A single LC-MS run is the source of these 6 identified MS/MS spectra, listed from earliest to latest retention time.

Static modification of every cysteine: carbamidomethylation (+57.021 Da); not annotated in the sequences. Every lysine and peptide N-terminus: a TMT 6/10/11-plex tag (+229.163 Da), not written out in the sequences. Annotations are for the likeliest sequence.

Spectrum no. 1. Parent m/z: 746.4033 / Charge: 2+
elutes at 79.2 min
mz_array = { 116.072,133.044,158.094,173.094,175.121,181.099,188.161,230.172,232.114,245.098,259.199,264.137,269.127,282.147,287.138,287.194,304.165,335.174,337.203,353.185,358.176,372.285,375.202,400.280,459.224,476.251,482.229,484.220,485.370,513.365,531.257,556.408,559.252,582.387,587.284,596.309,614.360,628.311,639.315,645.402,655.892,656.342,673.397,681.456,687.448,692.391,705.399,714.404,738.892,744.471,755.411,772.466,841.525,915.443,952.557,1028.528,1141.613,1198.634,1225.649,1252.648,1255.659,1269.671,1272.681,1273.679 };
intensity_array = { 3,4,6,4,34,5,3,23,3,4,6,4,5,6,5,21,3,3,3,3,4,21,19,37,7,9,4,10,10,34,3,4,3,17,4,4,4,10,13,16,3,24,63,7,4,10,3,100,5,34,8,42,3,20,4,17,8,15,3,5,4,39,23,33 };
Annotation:
133.044,immonium C(cam)
158.094,y1-NH3
175.121,y1
230.172,intact tag
259.199,a1
287.138,y2-NH3
287.194,b1
304.165,y2
358.176,y3-NH3
372.285,a2
375.202,y3
400.280,b2
459.224,y4-NH3
476.251,y4
485.370,a3
513.365,b3
645.402,a4
656.342,y6-CH4SO
673.397,b4
714.404,parent-CH4SO++
744.471,a5
755.411,y7-CH4SO
772.466,b5
915.443,y8-CH4SO
952.557,b7-CH4SO
1028.528,y9-CH4SO
1141.613,y10-CH4SO
Best candidate: GLICVPM(+15.99)TAER (prob. 99%)
Bond coverage: 9 of 10
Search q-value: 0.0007
Measured neutral mass: 1490.792 Da

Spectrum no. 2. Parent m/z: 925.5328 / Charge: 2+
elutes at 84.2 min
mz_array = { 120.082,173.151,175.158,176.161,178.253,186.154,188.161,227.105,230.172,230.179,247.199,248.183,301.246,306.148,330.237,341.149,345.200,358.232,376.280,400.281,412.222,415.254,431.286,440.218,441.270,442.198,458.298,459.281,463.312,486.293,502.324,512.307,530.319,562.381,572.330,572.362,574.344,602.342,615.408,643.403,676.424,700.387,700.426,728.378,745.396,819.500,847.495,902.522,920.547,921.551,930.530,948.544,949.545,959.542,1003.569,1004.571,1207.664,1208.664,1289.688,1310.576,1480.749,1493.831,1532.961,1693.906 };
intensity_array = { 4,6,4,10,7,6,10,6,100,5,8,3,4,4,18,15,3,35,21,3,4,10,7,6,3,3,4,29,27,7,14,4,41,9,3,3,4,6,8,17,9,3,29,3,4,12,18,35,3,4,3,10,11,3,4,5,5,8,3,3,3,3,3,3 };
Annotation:
120.082,immonium F
227.105,internal PE
230.172,intact tag
306.148,internal GFT
330.237,a1
341.149,internal PEN
358.232,b1
376.280,y1
431.286,a2
440.218,internal PENV
441.270,b2-H2O
442.198,internal TPEN
459.281,b2
463.312,y2
502.324,a3
512.307,b3-H2O
530.319,b3
562.381,y3
615.408,a4
643.403,b4
676.424,y4
700.426,b5
819.500,a6
847.495,b6
902.522,y6
920.547,a7
930.530,b7-H2O
948.544,b7
949.545,b7 iso1
1003.569,y7
1004.571,y7 iso1
1207.664,y9
Best candidate: QTALGFTPENVSK (prob. 99%)
Bond coverage: 11 of 12
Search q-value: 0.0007
Measured neutral mass: 1849.051 Da

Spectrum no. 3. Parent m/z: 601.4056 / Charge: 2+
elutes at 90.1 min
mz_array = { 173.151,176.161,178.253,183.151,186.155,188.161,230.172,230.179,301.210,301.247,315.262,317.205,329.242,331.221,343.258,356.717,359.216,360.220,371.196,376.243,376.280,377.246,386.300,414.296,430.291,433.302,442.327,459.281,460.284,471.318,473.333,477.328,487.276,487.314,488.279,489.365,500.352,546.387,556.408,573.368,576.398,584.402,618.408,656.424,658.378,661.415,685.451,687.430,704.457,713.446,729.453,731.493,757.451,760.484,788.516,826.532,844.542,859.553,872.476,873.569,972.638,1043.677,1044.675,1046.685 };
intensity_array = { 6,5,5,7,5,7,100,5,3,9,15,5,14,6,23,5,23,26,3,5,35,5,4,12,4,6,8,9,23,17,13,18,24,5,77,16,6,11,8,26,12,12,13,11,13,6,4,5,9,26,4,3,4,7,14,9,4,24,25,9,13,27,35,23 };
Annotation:
230.172,intact tag
315.262,a1
343.258,b1
371.196,internal AGIE
376.280,y1
386.300,a2
414.296,b2
471.318,b3
489.365,y2
556.408,a4
584.402,b4
618.408,y3
685.451,a5
713.446,b5
731.493,y4
788.516,y5
826.532,b6
859.553,y6
Best candidate: LAGIEIK (prob. 99%)
Bond coverage: 6 of 6
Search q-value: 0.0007
Measured neutral mass: 1200.797 Da

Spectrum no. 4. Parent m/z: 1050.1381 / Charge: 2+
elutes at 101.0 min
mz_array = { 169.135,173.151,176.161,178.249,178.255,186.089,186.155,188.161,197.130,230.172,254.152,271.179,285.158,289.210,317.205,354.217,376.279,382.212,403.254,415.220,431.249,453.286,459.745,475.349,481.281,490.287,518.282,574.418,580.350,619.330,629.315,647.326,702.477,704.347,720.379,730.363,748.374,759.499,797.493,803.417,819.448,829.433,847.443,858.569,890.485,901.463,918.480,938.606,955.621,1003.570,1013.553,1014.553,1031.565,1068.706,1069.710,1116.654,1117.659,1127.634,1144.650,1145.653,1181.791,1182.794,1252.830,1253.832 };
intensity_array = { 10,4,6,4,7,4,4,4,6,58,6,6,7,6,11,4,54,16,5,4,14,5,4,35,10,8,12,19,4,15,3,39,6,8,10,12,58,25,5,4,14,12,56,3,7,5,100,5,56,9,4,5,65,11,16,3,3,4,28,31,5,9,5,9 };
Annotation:
169.135,internal PV-CO
186.089,internal GQ
197.130,internal PV
230.172,intact tag
254.152,internal PVG
285.158,internal VGQ
289.210,a1
317.205,b1
376.279,y1
382.212,internal PVGQ
403.254,a2
431.249,b2
475.349,y2
481.281,internal PVGQV
490.287,a3
518.282,b3
574.418,y3
580.350,internal PVGQVV
619.330,a4
629.315,b4-H2O
647.326,b4
702.477,y4
720.379,a5
730.363,b5-H2O
748.374,b5
759.499,y5
819.448,a6
829.433,b6-H2O
847.443,b6
858.569,y6
890.485,a7
918.480,b7
955.621,y7
1003.570,a8
1013.553,b8-H2O
1014.553,b8-H2O iso1
1031.565,b8
1068.706,y8
1116.654,a9
1117.659,a9 iso1
1127.634,b9-NH3
1144.650,b9
1145.653,b9 iso1
1181.791,y9
1252.830,y10
Best candidate: SNSETVALLPVGQVVK (prob. 99%)
Bond coverage: 15 of 15
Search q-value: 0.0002
Measured neutral mass: 2098.262 Da

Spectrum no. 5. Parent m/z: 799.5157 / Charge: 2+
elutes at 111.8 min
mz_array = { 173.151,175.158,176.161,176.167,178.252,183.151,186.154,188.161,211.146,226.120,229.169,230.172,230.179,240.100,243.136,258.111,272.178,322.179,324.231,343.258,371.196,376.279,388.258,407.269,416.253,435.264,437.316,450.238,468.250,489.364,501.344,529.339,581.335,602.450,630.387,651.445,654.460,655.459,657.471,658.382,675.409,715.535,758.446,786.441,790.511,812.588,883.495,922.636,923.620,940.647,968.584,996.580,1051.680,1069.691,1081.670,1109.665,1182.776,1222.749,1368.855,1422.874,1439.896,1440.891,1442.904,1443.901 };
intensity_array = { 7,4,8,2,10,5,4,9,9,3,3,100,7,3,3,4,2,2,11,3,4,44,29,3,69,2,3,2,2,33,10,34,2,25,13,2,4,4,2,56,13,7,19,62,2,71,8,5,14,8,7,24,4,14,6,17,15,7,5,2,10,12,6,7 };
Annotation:
183.151,internal PL-CO
211.146,internal PL
226.120,internal QP
230.172,intact tag
240.100,internal EQ-H2O
243.136,internal IE
258.111,internal EQ
324.231,internal PLL
371.196,internal IEQ
376.279,y1
388.258,a1
416.253,b1
437.316,internal PLLL
468.250,internal IEQP
489.364,y2
501.344,a2
529.339,b2
602.450,y3
630.387,a3
658.382,b3
715.535,y4
758.446,a4
786.441,b4
790.511,parent-H2O++
812.588,y5
883.495,b5
923.620,y6-NH3
940.647,y6
968.584,a6
996.580,b6
1051.680,y7-H2O
1069.691,y7
1081.670,a7
1109.665,b7
1182.776,y8
1222.749,b8
Best candidate: WIEQPLLLK (prob. 99%)
Bond coverage: 8 of 8
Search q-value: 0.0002
Measured neutral mass: 1597.017 Da

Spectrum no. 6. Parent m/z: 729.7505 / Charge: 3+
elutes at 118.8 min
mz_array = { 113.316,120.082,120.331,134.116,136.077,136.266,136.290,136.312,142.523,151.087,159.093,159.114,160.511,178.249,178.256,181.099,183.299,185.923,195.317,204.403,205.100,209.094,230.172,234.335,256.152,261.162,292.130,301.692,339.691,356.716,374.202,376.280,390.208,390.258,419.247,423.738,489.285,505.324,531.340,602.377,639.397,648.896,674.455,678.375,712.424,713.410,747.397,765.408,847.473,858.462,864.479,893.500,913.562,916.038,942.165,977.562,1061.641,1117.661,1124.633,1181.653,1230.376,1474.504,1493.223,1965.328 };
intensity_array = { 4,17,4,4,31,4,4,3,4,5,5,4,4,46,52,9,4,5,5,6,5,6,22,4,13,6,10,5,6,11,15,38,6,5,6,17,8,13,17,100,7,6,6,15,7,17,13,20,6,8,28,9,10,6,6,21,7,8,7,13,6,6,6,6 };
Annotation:
120.082,immonium F
136.077,immonium Y
205.100,internal FG
230.172,intact tag
261.162,internal LF
292.130,internal YQ
301.692,y3++
356.716,y4-H2O++
376.280,y1
390.258,a2
505.324,y2
531.340,b3
602.377,y3
678.375,b4
712.424,y4-H2O
713.410,y4-NH3
747.397,b5-H2O
765.408,b5
864.479,b6
893.500,y5
913.562,b7-CH4SO
977.562,b7
1117.661,b9-CH4SO
1124.633,b8
1181.653,b9
Best candidate: STLM(+15.99)SVLFGLYQPEK (prob. 99%)
Bond coverage: 11 of 14
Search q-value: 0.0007
Measured neutral mass: 2186.230 Da

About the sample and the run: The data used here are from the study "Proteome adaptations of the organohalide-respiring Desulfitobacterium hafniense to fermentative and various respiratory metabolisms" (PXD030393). Sample: Desulfitobacterium hafniense DCB-2. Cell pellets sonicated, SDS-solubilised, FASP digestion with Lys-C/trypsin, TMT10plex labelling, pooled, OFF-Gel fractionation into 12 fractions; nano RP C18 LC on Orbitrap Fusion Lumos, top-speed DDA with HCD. Recorded for this sample: strain: DCB-2; material: cells; extract: OFF-Gel peptide fraction; fraction: 07. The protein sample was treated with trypsin for digestion. Spectra were recorded on Orbitrap Fusion Lumos using HCD fragmentation.